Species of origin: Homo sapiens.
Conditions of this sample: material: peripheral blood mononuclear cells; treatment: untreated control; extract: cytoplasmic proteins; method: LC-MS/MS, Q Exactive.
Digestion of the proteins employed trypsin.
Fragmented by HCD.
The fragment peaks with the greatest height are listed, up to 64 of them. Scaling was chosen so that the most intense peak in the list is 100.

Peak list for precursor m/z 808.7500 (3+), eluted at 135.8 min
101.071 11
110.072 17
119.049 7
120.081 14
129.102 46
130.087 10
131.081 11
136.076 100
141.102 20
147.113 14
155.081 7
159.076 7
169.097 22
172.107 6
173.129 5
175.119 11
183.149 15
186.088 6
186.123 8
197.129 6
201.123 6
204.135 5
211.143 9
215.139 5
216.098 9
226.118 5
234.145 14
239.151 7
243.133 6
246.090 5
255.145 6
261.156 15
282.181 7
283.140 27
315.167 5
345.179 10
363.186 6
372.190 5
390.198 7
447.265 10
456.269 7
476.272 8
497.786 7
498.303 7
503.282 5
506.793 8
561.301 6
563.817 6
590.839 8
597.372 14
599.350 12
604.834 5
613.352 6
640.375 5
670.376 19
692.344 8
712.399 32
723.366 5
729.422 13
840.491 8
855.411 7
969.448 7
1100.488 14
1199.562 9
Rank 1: VRELVDKATNVVMNYSEIESK
Reliability: 99%
Modifications: none; Precursor mass error: -3.5 ppm; Backbone bonds with an ion: 16 of 20; Source protein: Clathrin interactor 1 (CLINT1, Q14677); Protein's organism: Homo sapiens; Measured neutral mass: 2423.228 Da; Order taken from the database: V1-L4, S16-E17
What each peak is:
ion	m/z
y_1+	147.11
y_2+	234.15
y_3+	363.19
y_4+	476.27
y_6+	692.34
y_7+	855.41
y_8+	969.45
y_9+	1100.49
y_10+	1199.56
b_4+	498.30
b_5+	597.37
b_6+	712.40
b_7+	840.49
b_8++	456.27
b_9++	506.79
b_10++	563.82
b_11++	613.35
y_1-H2O+	129.10
y_1-NH3+	130.09
y_3-H2O+	345.18
b_2-NH3+	239.15
b_2-NH3++	120.08
b_8-H2O++	447.27
b_9-H2O++	497.79
b_11-NH3++	604.83
EL-CO internal	215.14
TN internal	216.10
EL internal	243.13
MN internal	246.09
DKA internal	315.17
Y immonium	136.08